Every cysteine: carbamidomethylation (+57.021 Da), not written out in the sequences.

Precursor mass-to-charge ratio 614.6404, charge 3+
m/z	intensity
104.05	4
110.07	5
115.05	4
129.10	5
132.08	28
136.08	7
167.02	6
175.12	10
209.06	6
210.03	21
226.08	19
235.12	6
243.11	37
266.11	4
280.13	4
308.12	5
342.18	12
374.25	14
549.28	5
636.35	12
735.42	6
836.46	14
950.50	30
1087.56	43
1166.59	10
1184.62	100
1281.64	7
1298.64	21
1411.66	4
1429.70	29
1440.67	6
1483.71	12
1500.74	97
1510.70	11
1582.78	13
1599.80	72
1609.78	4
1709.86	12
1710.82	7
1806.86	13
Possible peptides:
  NQVAMNPHNTVFDAKR	firm
Elemental formula: C78H124N26O24S | Calculated monoisotopic mass: 1840.9002 Da | Explained intensity: 78% | Bond coverage: 11 of 15 | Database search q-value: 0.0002 | Precursor neutral mass: 1840.899 Da | Order not fixed by the main ion series: N1-Q2, M5-N6, F12-D13, A14-K15
Marked peaks: y1 (175.12), y3 (374.25), y5 (636.35), y6 (735.42), y7 (836.46), y8 (950.50), y9 (1087.56), y10 (1184.62), y12 (1429.70), y13 (1500.74), y14 (1599.80), b2 (243.11), b3 (342.18), y11-NH3 (1281.64), y13-NH3 (1483.71), y14-NH3 (1582.78), y15-H2O (1709.86), y15-NH3 (1710.82), b2-NH3 (226.08), PH internal (235.12), PHNTV internal (549.28), M immonium (104.05), H immonium (110.07)

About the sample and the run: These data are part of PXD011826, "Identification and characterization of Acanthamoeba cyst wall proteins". The sample material stems from Acanthamoeba castellanii str. Neff. Sample details: strain: Neff; material: purified mature cyst walls. Proteolysis: trypsin.